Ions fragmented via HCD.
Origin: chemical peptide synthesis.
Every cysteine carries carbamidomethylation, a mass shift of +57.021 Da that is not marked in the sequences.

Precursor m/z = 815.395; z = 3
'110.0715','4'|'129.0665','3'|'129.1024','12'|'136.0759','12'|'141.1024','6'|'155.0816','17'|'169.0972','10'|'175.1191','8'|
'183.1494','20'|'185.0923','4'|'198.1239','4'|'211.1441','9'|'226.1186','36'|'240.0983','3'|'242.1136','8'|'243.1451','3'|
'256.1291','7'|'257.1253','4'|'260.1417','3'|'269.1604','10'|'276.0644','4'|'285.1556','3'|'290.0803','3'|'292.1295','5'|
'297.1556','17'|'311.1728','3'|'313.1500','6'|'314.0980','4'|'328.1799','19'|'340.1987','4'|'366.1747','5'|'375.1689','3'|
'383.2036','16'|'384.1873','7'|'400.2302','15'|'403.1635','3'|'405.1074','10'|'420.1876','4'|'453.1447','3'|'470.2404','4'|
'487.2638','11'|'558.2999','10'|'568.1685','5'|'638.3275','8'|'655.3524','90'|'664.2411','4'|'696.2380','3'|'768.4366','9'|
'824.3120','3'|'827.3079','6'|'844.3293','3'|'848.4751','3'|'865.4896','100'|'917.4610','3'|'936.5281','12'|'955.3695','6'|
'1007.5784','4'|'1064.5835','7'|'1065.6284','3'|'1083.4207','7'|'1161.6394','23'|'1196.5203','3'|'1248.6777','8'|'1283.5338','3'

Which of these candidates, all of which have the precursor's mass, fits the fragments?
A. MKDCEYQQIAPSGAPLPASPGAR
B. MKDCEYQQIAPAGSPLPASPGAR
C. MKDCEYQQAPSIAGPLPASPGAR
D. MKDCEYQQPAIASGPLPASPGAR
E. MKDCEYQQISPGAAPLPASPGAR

Option E: MKDCEYQQISPGAAPLPASPGAR.

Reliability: high
Peak identities:
175.12,y(1)
400.23,y(4)
487.26,y(5)
558.30,y(6)
655.35,y(7)
328.18,y(7)(2+)
768.44,y(8)
865.49,y(9)
936.53,y(10)
1064.58,y(12)
1161.64,y(13)
1248.68,y(14)
260.14,b(2)
375.17,b(3)
664.24,b(5)
827.31,b(6)
955.37,b(7)
1083.42,b(8)
1196.52,b(9)
1283.53,b(10)
383.20,y(4)-NH3
470.24,y(5)-NH3
638.33,y(7)-NH3
129.07,int. GA
141.10,int. AP-CO
155.08,int. PG
169.10,int. AP
183.15,int. PL-CO
185.09,int. SP
211.14,int. PL
226.12,int. PGA
242.11,int. SPG
256.13,int. PAS
257.13,int. QQ
276.06,int. DC
290.08,int. CE
292.13,int. YQ
297.16,int. PGAA
313.15,int. SPGA
405.11,int. DCE
420.19,int. YQQ
453.14,int. CEY
568.17,int. DCEY
136.08,imm Y